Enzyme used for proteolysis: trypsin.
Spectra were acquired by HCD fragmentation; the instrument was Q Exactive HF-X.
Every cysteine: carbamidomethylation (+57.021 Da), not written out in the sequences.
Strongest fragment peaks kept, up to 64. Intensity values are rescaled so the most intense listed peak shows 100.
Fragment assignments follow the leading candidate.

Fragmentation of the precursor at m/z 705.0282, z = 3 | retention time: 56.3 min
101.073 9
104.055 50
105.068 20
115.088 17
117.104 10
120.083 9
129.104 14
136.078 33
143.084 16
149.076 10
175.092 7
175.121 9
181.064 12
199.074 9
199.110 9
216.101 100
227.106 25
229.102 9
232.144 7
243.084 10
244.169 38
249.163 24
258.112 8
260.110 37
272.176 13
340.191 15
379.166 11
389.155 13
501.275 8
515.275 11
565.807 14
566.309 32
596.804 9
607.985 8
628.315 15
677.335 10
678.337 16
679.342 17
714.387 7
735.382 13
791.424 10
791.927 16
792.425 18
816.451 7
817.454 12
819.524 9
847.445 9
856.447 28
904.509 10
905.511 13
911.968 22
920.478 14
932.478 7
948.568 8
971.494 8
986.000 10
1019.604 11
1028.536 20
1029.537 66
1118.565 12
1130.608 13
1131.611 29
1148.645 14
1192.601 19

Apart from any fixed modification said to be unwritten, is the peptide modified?
No, there is none to report.

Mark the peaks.
244.169: y(2) +PK, 501.275: y(4) +EQ, 714.387: y(6) +NV, 971.494: y(8) +EQ, 1118.565: y(9) +F, 628.315: y(10)²⁺ +H, 735.382: y(12)²⁺ +LT, 791.927: y(13)²⁺ +I, 856.447: y(14)²⁺ +E, 920.478: y(15)²⁺ +Q, 986.000: y(16)²⁺ +M, 143.084: b(2) +AA, 129.104: y(1)-H2O, 847.445: y(14)-H2O²⁺, 911.968: y(15)-NH3²⁺, 115.088: a(2), 389.155: MQE internal, 101.073: imm Q, 104.055: imm M, 120.083: imm F, 792.425: y(13)²⁺ iso1

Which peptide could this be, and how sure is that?
AAMQEILTHFEQNVEQPK
Certainty: near certain

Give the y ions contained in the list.
y2, y4, y6, y8, y9, y10, y12, y13, y14, y15 and y16.

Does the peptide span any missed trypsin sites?
No site was missed.

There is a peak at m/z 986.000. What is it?
For m/z 986.000, the assignment is y(16)²⁺: the last 16 residues (MQEILTHFEQNVEQPK), charge 2+.